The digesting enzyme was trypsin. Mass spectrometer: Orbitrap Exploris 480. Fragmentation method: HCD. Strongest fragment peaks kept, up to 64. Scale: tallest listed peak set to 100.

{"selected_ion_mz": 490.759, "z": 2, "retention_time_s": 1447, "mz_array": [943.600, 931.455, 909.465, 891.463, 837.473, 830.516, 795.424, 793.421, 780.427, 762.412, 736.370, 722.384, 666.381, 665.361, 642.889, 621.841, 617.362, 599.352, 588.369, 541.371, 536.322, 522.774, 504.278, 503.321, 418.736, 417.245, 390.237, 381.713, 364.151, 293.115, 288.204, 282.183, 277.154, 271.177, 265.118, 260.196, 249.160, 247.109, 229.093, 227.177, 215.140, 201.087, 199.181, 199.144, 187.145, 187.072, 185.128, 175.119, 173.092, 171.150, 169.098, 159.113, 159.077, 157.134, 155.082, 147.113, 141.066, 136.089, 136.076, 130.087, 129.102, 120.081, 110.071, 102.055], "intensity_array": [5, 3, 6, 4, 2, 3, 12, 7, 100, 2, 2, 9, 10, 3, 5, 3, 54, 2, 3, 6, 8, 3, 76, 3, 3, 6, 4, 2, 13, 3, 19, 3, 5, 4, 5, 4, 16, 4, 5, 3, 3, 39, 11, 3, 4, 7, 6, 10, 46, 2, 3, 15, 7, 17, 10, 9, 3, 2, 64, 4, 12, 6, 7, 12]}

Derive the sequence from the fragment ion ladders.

The precursor has m/z 490.759 and charge 2+, which gives a neutral mass of 979.503 Da.

Beginning at water plus a proton (19.018), read the y ions from the C-terminus:
y1 175.119: +156.101 = R
y2 288.204: +113.085 = L/I
y3 417.245: +129.041 = E
y4 504.278: +87.033 = S
y5 617.362: +113.084 = L/I
y6 780.427: +163.065 = Y
y7 909.465: +129.038 = E
Difference between MH+ and the last y ion: 71.05 = A

The b series goes from the N-terminus, and its starting value is a proton (1.007):
b2 201.087: +200.080 = possibly A + E, or C + P
b3 364.151: +163.064 = Y

Sequence matched: AEYLSEIR (theoretical mass 979.497 Da). The steps do not tell L from I, so the letters chosen there are not shown by the ladders.

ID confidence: firm
Fragment ions: 175.119: y1, 288.204: y2, 417.245: y3, 504.278: y4, 617.362: y5, 780.427: y6, 909.465: y7, 201.087: b2, 364.151: b3, 271.177: y2-NH3, 599.352: y5-H2O, 762.412: y6-H2O, 381.713: y6-H2O++, 891.463: y7-H2O, 173.092: a2, 249.160: int. YL-CO, 265.118: int. EY-CO, 277.154: int. YL, 293.115: int. EY, 102.055: E immonium, 136.076: Y immonium